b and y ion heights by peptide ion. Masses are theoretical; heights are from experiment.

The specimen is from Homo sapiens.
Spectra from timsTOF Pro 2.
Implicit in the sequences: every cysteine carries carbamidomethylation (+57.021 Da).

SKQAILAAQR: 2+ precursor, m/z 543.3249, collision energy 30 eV
216.134|12 "b(2)"
303.178|8 "y(2)"
344.193|18 "b(3)"
374.215|9 "y(3)"
415.230|12 "b(4)"
445.252|18 "y(4)"
528.314|10 "b(5)"
558.336|46 "y(5)"
641.398|8 "b(6)"
671.420|38 "y(6)"
712.435|6 "b(7)"
742.457|93 "y(7)"
783.472|5 "b(8)"
870.516|100 "y(8)"
911.531|5 "b(9)"
998.611|5 "y(9)"

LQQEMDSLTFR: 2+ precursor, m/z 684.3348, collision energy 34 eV
242.150|65 "b(2)"
423.235|65 "y(3)"
499.251|78 "b(4)"
536.319|41 "y(4)"
623.351|59 "y(5)"
738.378|57 "y(6)"
869.419|45 "y(7)"
998.461|100 "y(8)"
1126.520|46 "y(9)"

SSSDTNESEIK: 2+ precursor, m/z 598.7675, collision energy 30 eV
377.130|22 "b(4)"
389.239|51 "y(3)"
476.271|69 "y(4)"
478.178|20 "b(5)"
592.221|37 "b(6)"
605.314|21 "y(5)"
719.357|61 "y(6)"
721.263|88 "b(7)"
808.296|26 "b(8)"
820.405|100 "y(7)"
935.432|9 "y(8)"
937.338|13 "b(9)"
1022.464|45 "y(9)"
1109.496|55 "y(10)"

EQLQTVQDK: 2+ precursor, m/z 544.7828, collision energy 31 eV
258.108|35 "b(2)"
262.140|36 "y(2)"
371.193|48 "b(3)"
390.198|57 "y(3)"
489.267|19 "y(4)"
499.251|26 "b(4)"
590.314|100 "y(5)"
600.299|44 "b(5)"
699.367|13 "b(6)"
718.373|47 "y(6)"
827.426|25 "b(7)"
831.457|76 "y(7)"
942.453|24 "b(8)"
959.516|13 "y(8)"

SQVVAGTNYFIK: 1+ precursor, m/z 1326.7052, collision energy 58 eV
216.098|100 "b(2)"
315.166|79 "b(3)"
485.272|62 "b(5)"
542.293|87 "b(6)"
570.329|65 "y(4)"
684.372|69 "y(5)"
757.384|13 "b(8)"
785.419|28 "y(6)"
842.441|37 "y(7)"
913.478|13 "y(8)"
920.447|64 "b(9)"
1012.546|62 "y(9)"
1067.516|33 "b(10)"
1111.615|29 "y(10)"
1180.600|15 "b(11)"

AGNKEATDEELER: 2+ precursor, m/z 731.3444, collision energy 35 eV
371.204|12 "b(4)"
417.246|35 "y(3)"
500.246|100 "b(5)"
546.288|56 "y(4)"
571.283|55 "b(6)"
672.331|67 "b(7)"
675.331|62 "y(5)"
787.358|60 "b(8)"
790.358|48 "y(6)"
891.405|50 "y(7)"
916.401|50 "b(9)"
962.443|85 "y(8)"
1091.485|24 "y(9)"
1158.527|41 "b(11)"